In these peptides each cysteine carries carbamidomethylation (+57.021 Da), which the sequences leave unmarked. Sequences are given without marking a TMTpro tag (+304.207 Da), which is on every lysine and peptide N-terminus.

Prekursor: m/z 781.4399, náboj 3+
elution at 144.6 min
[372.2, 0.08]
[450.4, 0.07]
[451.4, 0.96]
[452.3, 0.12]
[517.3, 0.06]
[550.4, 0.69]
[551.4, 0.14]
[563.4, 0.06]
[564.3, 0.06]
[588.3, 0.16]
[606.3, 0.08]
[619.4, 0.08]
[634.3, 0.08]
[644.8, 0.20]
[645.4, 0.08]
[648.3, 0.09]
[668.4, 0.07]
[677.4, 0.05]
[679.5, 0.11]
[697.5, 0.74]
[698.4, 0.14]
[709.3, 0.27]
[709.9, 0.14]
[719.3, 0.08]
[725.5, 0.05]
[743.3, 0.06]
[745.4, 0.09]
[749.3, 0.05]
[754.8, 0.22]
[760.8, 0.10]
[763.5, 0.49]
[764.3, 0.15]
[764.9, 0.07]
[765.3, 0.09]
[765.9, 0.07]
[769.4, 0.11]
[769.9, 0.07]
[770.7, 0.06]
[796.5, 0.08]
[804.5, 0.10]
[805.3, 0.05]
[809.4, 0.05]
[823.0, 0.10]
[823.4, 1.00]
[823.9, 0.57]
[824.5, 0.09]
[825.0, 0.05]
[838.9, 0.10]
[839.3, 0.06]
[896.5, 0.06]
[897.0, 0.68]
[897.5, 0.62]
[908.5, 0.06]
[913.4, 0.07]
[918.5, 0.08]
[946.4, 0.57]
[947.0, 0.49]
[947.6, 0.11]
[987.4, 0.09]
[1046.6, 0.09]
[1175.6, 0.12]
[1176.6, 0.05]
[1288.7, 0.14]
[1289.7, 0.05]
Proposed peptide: SLEGLNQELEEVFVK
Assignment confidence: 0.99
Lower-ranked matches: none
Calculated monoisotopic mass: 2341.3026 Da | Precursor mass error: -2.0 ppm | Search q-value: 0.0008 | Protein match: Protein FAM117A (FAM117A, Q9C073) | Measured neutral mass: 2341.298 Da | Order not shown by the fragments: S1-E3, G4-L5
Assigned peaks:
451.4	y1+
452.3	y1+ isotope
550.4	y2+
551.4	y2+ isotope
588.3	b8++
606.3	a3+
634.3	b3+
644.8	b9++
679.5	y3-H2O+
697.5	y3+
698.4	y3+ isotope
709.3	b10++
764.9	b11-H2O++
769.9	y10++
796.5	y4+
804.5	b5+
805.3	b5+ isotope
823.4	b12++
897.0	b13++
908.5	y5-NH3+
918.5	b6+
946.4	b14++
1046.6	b7+
1175.6	b8+
1176.6	b8+ isotope
1288.7	b9+
1289.7	b9+ isotope

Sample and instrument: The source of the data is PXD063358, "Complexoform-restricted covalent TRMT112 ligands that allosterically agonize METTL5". Derived from Homo sapiens. The sample: strain: Ramos; material: cells; extract: streptavidin enrichment of probe-labelled proteins (protein-directed ABPP); method: TMT multiplex, MS3, Orbitrap; multiplexed conditions: DMSO or competitors FWG-1A, FWG-1B, FWG-2A, FWG-2B (50 µM, 3 h) followed by alkyne probes FWG-3A, FWG-3B, FWG-4A, FWG-4B (10 µM, 1 h); fraction: 07. enzyme=trypsin. The data were collected using CID fragmentation. Low-resolution MS/MS; allow 0.5 m/z on fragment masses.